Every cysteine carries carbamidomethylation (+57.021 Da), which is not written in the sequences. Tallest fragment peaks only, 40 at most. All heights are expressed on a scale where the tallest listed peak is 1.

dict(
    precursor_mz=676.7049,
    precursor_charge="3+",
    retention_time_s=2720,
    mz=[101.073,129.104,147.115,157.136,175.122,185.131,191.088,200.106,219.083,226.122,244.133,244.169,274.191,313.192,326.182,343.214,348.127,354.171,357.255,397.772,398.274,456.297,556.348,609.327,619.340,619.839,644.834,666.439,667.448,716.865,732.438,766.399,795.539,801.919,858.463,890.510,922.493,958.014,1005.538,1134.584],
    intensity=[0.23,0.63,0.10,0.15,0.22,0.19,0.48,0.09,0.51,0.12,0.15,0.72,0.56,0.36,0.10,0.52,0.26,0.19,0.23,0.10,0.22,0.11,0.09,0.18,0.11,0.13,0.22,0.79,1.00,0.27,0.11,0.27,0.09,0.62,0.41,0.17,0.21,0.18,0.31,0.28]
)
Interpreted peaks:
| m/z | ion |
|---|---|
| 175.122 | y1 |
| 274.191 | y2 |
| 716.865 | y12²⁺ |
| 766.399 | y13²⁺ |
| 801.919 | y14²⁺ |
| 858.463 | y15²⁺ |
| 922.493 | y16²⁺ |
| 958.014 | y17²⁺ |
| 185.131 | b2 |
| 313.192 | b3 |
| 157.136 | a2 |
| 101.073 | imm(Q) |
Top hit: IAQIAVSELREETQADVR (fairly confident)
Modifications: none
Bonds covered: 8 of 17
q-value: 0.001
Organism: Brochothrix thermosphacta
Order not fixed by the main ion series: S7-D16
Looks chimeric with: M[Oxidation]AEDGTFEVLPK, charge 2, m/z 676.83; its peaks: y1 147.115, b2 219.083, y2 244.169, b3 348.127, y3 357.255, y6 732.438, y8 890.510, y9 1005.538, y10 1134.584

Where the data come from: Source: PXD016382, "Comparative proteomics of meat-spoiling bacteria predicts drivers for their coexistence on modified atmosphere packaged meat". Experimental condition: material: bacterial cells; medium: meat simulation medium; time: exponential growth phase. The enzyme used for digestion was trypsin. Setup: Q Exactive HF-X, HCD.